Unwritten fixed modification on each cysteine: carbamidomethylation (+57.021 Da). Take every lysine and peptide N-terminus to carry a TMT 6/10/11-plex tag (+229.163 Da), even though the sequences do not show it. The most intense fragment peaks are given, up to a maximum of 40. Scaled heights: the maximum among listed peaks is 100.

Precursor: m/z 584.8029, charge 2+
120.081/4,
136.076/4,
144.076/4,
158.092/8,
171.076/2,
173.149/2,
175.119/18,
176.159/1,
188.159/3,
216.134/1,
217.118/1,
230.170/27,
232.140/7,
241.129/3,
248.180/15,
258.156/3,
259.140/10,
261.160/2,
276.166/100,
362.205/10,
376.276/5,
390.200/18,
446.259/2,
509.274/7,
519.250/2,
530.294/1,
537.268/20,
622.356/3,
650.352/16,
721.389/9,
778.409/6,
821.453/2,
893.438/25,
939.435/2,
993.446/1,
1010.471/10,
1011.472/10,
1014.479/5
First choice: CFLAGDTR, probability 99%
Calculated mass: 1167.5909 Da
Mass error: +0.3 ppm
Backbone bonds with an ion: 7 of 7
Order not fixed by the main ion series: none
Peak assignments:
276.17: y(2)+
230.17: tag ion
893.44: b(6)+
537.27: b(2)+
390.20: b(1)+
175.12: y(1)+
650.35: b(3)+
362.21: a(1)+
259.14: y(2)-NH3+
721.39: b(4)+
158.09: y(1)-NH3+
509.27: a(2)+
778.41: b(5)+
120.08: F immonium
622.36: a(3)+
258.16: y(2)-H2O+
519.25: y(5)+
261.16: int. FL

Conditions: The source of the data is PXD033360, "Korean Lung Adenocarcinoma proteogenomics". Origin (species): Homo sapiens. Experimental condition: material: lung tissue; clinical group: never-smoker lung adenocarcinoma without EGFR or ALK alteration; extract: tryptic peptides, high-pH reversed-phase fraction, global proteome; fraction: 3. The digest was prepared with trypsin. Measured on Q Exactive (HCD).